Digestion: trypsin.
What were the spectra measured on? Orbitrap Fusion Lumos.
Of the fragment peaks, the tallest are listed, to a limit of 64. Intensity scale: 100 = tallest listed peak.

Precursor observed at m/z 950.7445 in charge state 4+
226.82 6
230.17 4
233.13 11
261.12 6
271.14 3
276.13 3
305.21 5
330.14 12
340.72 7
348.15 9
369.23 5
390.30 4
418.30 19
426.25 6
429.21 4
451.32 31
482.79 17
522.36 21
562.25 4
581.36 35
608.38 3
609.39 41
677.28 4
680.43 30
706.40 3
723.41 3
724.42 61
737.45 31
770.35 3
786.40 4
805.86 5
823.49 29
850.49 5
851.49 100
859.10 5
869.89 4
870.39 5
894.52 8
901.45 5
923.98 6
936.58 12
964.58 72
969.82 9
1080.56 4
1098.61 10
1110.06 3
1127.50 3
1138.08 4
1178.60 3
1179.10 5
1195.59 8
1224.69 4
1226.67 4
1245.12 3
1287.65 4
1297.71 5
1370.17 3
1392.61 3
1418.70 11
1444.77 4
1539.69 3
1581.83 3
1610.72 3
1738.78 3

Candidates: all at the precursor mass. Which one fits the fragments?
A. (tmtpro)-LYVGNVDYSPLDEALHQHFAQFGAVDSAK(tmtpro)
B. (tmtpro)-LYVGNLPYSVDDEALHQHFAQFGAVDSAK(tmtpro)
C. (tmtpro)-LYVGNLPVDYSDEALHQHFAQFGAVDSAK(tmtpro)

The peptide is (tmtpro)-LYVGNLPYSVDDEALHQHFAQFGAVDSAK(tmtpro) (B). b and y ions matched in the spectrum: 23 for A, 29 for B and 26 for C.

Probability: 99%
Ions assigned: {"int PY-28": 233.13, "int PY": 261.12, "int VGN": 271.14, "int QF": 276.13, "cleaved tag": 305.21, "int PYS-18": 330.14, "int PYS": 348.15, "a1": 390.30, "b1": 418.30, "y1": 451.32, "y2": 522.36, "int PYSVD": 562.25, "b2": 581.36, "y3": 609.39, "int PYSVDD": 677.28, "b3": 680.43, "y4-18": 706.40, "y4": 724.42, "b4": 737.45, "y5": 823.49, "b5": 851.49, "y6": 894.52, "b21(3+)": 901.45, "y14(2+)": 923.98, "a6": 936.58, "b6": 964.58, "y17(2+)": 1080.56, "y8": 1098.61, "b17(2+)": 1110.06, "y18(2+)": 1138.08, "b18(2+)": 1178.60, "b18(2+) M+1": 1179.10, "y19(2+)": 1195.59, "b8": 1224.69, "y9": 1226.67, "y20(2+)": 1245.12, "b20(2+)": 1287.65, "y10": 1297.71, "y22(2+)": 1370.17, "y23(2+)": 1418.70, "y11": 1444.77, "y12": 1581.83}